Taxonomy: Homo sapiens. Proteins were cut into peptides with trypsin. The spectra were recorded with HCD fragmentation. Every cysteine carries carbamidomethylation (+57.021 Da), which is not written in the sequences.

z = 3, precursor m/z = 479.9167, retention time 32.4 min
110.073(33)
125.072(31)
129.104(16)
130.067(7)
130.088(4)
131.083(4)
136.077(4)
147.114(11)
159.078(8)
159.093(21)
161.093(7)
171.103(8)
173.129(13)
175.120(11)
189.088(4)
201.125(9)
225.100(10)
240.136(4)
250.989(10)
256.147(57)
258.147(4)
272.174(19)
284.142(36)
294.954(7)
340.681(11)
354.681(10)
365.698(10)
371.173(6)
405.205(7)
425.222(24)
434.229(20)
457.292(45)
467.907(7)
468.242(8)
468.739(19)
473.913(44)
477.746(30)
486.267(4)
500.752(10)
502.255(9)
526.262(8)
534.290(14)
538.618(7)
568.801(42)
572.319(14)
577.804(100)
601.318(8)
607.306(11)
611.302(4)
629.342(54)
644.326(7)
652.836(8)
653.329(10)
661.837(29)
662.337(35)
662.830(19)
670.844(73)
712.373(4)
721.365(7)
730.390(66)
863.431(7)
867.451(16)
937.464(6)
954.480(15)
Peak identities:
175.120  y(1)
272.174  y(2)
457.292  y(4)
572.319  y(5)
629.342  y(6)
730.390  y(7)
365.698  y(7)^2
867.451  y(8)
434.229  y(8)^2
954.480  y(9)
477.746  y(9)^2
534.290  y(10)^2
577.804  y(11)^2
670.844  y(12)^2
284.142  b(2)
371.173  b(3)
354.681  b(6)^2
405.205  b(7)^2
712.373  y(7)-H2O
425.222  y(8)-H2O^2
937.464  y(9)-NH3
468.739  y(9)-H2O^2
568.801  y(11)-H2O^2
661.837  y(12)-H2O^2
662.337  y(12)-NH3^2
256.147  a(2)
473.913  prec-H2O^3
131.083  internal TG-CO
159.078  internal TG
173.129  internal SL-CO
201.125  internal SL
225.100  internal SH
110.073  H immonium
159.093  W immonium
Hits: {"PWSLSHTGDGKPR": "99%"}
Modified residues: none
Chemical formula: C63H96N20O19
Calculated monoisotopic mass: 1436.7161 Da
Error: +8.5 ppm
Bond coverage: 11 of 12
Source protein: Glycerophosphodiester phosphodiesterase 1 (GDE1, Q9NZC3)
Protein positions: 228-240
Order taken from the database: G10-K11